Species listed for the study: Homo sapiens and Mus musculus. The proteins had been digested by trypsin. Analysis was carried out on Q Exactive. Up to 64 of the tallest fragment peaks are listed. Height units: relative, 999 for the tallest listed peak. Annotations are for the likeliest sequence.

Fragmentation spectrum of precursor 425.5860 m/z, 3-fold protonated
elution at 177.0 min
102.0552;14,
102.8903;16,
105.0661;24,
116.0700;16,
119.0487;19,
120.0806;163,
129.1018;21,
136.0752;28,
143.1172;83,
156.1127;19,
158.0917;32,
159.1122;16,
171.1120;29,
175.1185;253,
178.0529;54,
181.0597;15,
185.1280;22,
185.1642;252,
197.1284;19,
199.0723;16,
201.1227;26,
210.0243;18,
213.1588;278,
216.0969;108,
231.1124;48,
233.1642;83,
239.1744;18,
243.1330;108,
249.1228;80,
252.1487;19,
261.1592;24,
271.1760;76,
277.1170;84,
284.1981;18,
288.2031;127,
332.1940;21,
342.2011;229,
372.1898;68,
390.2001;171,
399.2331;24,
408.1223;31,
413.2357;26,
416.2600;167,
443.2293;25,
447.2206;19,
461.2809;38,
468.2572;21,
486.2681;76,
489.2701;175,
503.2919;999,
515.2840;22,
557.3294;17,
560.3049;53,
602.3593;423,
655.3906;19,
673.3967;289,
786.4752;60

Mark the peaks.
102.0552  immonium E
120.0806  immonium F
143.1172  int. AV-CO
158.0917  y1-NH3
171.1120  int. AV
175.1185  y1
185.1280  int. IA
185.1642  a2
213.1588  b2
216.0969  int. SQ
233.1642  int. FI-CO
243.1330  int. LE
249.1228  int. EF-CO
252.1487  y4(2+)
261.1592  int. FI
271.1760  y2-NH3
277.1170  int. EF
284.1981  int. IAV
288.2031  y2
332.1940  int. FIA
342.2011  b3
372.1898  int. LEF-H2O
390.2001  int. LEF
399.2331  y3-NH3
416.2600  y3
486.2681  y4-NH3
489.2701  b4
503.2919  y4
602.3593  b5
673.3967  b6
786.4752  y7

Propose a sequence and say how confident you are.
  VLEFIAVSQLR 0.99

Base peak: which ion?
m/z 503.2919 = y4; the last 4 residues (SQLR), charge 1+.

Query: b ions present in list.
b2, b3, b4, b5 and b6.

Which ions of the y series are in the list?
y1, y2, y3, y4 and y7.